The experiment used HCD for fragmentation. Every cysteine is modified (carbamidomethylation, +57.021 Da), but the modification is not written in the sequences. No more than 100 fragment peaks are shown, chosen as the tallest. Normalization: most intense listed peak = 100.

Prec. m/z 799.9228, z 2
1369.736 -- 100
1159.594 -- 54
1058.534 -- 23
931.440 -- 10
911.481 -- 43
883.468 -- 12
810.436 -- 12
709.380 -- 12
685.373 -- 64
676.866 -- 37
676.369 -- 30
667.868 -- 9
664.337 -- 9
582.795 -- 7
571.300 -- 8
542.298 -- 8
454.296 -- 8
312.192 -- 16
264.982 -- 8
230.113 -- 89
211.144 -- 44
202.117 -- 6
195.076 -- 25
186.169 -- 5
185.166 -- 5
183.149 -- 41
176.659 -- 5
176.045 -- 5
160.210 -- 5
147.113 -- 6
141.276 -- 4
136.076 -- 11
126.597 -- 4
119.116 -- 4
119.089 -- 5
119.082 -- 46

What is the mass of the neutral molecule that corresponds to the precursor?
It is 1597.831 Da, since (m/z − 1.00728) × 2 gives that value.

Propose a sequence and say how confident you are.
1. TQPLTFTTATFAATK (99%)

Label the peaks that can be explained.
y1 147.113, int PL-CO 183.149, a2 202.117, int PL 211.144, b2 230.113, int PLT 312.192, y11-H2O++ 571.300, y13-H2O++ 676.369, y13-NH3++ 676.866, y13++ 685.373, y7 709.380, y8 810.436, y9 911.481, y10 1058.534, y11 1159.594, y13 1369.736